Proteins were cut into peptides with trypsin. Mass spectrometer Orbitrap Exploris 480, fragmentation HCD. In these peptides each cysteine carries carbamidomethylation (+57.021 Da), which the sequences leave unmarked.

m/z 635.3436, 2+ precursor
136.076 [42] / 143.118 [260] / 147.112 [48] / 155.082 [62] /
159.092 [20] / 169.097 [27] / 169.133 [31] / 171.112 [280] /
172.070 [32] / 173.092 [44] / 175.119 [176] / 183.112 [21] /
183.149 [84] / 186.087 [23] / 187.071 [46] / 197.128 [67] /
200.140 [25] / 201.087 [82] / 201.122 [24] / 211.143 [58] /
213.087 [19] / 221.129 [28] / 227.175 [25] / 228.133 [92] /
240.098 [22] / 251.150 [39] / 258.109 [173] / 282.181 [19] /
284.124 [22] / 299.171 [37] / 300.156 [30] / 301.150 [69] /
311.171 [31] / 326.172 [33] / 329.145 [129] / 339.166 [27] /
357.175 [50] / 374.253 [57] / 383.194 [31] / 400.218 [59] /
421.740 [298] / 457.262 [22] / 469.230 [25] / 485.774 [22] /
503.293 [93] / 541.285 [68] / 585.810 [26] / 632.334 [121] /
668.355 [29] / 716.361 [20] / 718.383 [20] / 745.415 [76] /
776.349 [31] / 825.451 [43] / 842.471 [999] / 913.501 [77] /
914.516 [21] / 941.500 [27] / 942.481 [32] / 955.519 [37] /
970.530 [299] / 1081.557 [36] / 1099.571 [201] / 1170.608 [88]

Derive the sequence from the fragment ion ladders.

Neutral mass 1268.673 Da (precursor m/z 635.3436, 2+).

In the y series, reading runs from the C-terminus and begins at water plus a proton (19.018):
y1 175.119: +156.101 = R
y3 374.253: +199.134 = a gap that may be A + K (this step gives no order)
y4 503.293: +129.040 = E
y5 632.334: +129.041 = E
y6 745.415: +113.081 = L/I
y7 842.471: +97.056 = P
y8 913.501: +71.030 = A
y9 970.530: +57.029 = G
y10 1099.571: +129.041 = E
y11 1170.608: +71.037 = A
Interval from the last y ion to the full peptide (MH+): 99.07 = V

b series, N-terminal residue first, counted from a proton (1.007):
b2 171.112: +170.105 = a gap that may be A + V, or G + L/I (this step gives no order)
b3 300.156: +129.044 = E
b4 357.175: +57.019 = G

Reading, N- to C-terminus: VAEGAPLEE[199.134]R (unresolved stretches are given as masses). Leu and Ile weigh the same, so both are written L.

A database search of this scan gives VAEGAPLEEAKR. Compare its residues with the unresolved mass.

199.134 Da is AK, whose residues add up to 199.132.
Calculated mass 1268.672 Da; observed 1268.673 Da.

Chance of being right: 0.99
Annotation:
m/z 143.12: a2
m/z 169.10: int AP
m/z 171.11: b2
m/z 173.09: int AE-28
m/z 175.12: y1
m/z 183.15: int PL-28
m/z 187.07: int EG
m/z 200.14: int AK
m/z 201.09: int AE
m/z 211.14: int PL
m/z 240.10: int AEG-18
m/z 258.11: int AEG
m/z 282.18: int APL
m/z 300.16: b3
m/z 329.15: int AEGA
m/z 339.17: b4-18
m/z 357.18: b4
m/z 374.25: y3
m/z 421.74: y7^2
m/z 457.26: y8^2
m/z 469.23: int PLEE
m/z 485.77: y9^2
m/z 503.29: y4
m/z 541.29: y10-18^2
m/z 585.81: y11^2
m/z 632.33: y5
m/z 745.42: y6
m/z 825.45: y7-17
m/z 842.47: y7
m/z 913.50: y8
m/z 970.53: y9
m/z 1081.56: y10-18
m/z 1099.57: y10
m/z 1170.61: y11